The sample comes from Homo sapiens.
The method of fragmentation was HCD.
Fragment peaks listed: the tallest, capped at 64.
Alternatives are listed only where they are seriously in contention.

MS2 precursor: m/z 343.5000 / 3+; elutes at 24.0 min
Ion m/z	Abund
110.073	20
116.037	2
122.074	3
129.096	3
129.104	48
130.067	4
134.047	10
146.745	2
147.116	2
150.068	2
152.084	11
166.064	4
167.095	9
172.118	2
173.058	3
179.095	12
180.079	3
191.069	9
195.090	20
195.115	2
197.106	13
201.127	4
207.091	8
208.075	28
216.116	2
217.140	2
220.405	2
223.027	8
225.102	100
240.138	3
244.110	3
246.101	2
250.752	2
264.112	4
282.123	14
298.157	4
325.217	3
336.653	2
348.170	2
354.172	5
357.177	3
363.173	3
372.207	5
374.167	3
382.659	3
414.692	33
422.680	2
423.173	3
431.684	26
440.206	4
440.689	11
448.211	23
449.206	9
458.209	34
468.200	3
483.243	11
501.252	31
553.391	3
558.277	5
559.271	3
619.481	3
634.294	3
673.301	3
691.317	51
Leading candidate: ISHGWKEGD
How sure: high
Modified residues: none
Formula: C45H65N13O15
Calculated mass: 1027.4723 Da
Explained intensity: 39%
Neutral mass: 1027.478 Da
Order taken from the database: K6-E7
Annotation: 691.317 = y6, 458.209 = y8^2, 414.692 = y7^2, 501.252 = int GWKE, 448.211 = y4, 110.073 = imm. H, 282.123 = int SHG, 134.047 = y1, 449.206 = y8-H2O^2, 191.069 = y2, 372.207 = int GWK, 264.112 = int SHG-H2O, 201.127 = b2, 673.301 = y6-H2O, 634.294 = y5, 173.058 = y2-H2O, 116.037 = y1-H2O